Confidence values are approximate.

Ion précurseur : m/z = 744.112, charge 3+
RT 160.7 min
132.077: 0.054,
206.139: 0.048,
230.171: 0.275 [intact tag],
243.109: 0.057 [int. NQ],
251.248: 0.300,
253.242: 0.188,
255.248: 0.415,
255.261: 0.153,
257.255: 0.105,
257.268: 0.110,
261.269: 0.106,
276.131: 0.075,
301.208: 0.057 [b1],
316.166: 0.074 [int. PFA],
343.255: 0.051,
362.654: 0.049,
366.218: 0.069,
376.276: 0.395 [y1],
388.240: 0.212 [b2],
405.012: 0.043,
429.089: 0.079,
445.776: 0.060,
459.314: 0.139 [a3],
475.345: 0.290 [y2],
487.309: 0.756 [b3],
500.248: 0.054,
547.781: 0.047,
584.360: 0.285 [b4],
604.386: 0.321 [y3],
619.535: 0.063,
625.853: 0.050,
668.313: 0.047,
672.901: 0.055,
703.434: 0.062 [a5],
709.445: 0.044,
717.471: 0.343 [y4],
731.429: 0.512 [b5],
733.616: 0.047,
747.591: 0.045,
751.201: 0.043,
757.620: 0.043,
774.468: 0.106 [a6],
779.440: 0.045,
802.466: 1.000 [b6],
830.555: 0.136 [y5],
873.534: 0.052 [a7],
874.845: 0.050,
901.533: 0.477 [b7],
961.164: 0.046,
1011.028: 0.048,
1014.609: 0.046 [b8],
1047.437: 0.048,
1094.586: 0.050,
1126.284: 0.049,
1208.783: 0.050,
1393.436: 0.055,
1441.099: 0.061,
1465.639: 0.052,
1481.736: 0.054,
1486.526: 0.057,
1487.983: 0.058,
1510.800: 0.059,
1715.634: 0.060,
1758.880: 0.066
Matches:
1) (tmt)-ASVPFAVIGSNQLIEVK(tmt): high
Modifications: a TMT 6/10/11-plex tag on the N-terminus and a TMT 6/10/11-plex tag on K17 | Molecular formula: C97[13C]8H174N22[15N]2O28 | Monoisotopic mass: 2229.3138 Da | Backbone bonds with an ion: 13 of 16 | Taxon: Cyprinodon variegatus | Residues whose order the peaks leave open: G9-Q12

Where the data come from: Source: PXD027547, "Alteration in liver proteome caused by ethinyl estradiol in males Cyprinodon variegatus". The material is from Cyprinodon variegatus. The proteins were cleaved with trypsin. MS instrument: LTQ Orbitrap Elite.